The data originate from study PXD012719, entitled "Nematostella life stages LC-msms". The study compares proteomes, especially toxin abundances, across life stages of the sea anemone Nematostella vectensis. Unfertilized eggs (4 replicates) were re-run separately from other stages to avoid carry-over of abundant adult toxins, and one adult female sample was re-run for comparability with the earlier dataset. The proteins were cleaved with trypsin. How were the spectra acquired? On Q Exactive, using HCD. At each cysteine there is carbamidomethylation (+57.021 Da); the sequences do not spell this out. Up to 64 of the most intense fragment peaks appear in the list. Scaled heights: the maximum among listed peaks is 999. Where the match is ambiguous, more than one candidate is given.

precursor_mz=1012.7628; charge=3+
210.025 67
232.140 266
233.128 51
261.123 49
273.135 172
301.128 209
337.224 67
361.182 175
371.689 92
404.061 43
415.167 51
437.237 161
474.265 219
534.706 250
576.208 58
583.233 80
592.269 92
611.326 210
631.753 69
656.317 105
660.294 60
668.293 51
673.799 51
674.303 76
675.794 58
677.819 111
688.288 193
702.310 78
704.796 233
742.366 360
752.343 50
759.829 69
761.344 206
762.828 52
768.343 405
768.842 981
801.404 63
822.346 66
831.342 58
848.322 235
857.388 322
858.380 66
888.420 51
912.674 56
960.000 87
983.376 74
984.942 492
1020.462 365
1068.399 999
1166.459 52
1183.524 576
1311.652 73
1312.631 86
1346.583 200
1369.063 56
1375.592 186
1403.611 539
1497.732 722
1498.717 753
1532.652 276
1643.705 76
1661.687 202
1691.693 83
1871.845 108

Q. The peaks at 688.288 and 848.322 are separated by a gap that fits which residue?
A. The peaks are 160.034 apart, matching cysteine (C) with carbamidomethylation with residue mass 160.031.

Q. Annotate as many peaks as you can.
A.
y2: 232.140
y3: 361.182
y4: 474.265
y5: 611.326
y6: 742.366
y6²⁺: 371.689
y7: 857.388
y8: 1020.462
y9: 1183.524
y9²⁺: 592.269
y10: 1346.583
y10²⁺: 673.799
y11: 1403.611
y11²⁺: 702.310
y12: 1532.652
y13: 1661.687
y13²⁺: 831.342
y15: 1871.845
y16²⁺: 984.942
b2: 301.128
b4: 415.167
b6: 688.288
b7: 848.322
b9: 1068.399
b9²⁺: 534.706
b10²⁺: 583.233
b11²⁺: 631.753
b12: 1375.592
y13-H2O: 1643.705
y13-H2O²⁺: 822.346
a2: 273.135
a6: 660.294
internal PPIE: 437.237
y10²⁺ iso1: 674.303

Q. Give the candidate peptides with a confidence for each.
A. HYGGCLCYGPPIEEGYYYDMHLEGR (prob. 99%)

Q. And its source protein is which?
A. threonine--tRNA ligase (NEMVEDRAFT_v1g219591, A7SYN6), residues 4 to 28.

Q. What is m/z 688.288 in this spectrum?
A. The peak at m/z 688.288 belongs to b6, i.e. the first 6 residues (HYGGCL), charge 1+.